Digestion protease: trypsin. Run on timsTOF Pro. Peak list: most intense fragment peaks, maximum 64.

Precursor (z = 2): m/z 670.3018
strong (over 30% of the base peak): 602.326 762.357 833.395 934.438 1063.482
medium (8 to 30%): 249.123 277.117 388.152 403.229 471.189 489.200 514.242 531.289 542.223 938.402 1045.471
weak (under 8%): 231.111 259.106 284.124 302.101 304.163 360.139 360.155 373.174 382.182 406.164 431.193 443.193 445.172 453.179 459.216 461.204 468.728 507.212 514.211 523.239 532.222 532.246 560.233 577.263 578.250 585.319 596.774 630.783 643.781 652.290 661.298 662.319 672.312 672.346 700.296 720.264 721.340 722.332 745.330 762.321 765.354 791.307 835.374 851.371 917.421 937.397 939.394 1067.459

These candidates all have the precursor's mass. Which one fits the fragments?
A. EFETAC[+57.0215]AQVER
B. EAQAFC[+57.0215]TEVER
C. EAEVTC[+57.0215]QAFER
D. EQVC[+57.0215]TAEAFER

Answer: A, EFETAC[+57.0215]AQVER. Matched fragment ions of the b and y series: 13 for A, 2 for B, 1 for C and 1 for D.

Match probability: 99%
Interpreted peaks:
ion	m/z
a2	249.123
b2-18	259.106
b2	277.117
y2	304.163
y6-17^2	373.174
b3-18	388.152
y3	403.229
b3	406.164
y8-17^2	459.216
b4-18	489.200
b4	507.212
y9-18^2	523.239
y4	531.289
y9^2	532.246
b5-18	560.233
b5	578.250
y10-18^2	596.774
y5	602.326
p-18^2	661.298
b6-18	720.264
y6-17	745.330
y6	762.357
b7-18	791.307
y7	833.395
y8-17	917.421
y8	934.438
y9-18	1045.471
y9	1063.482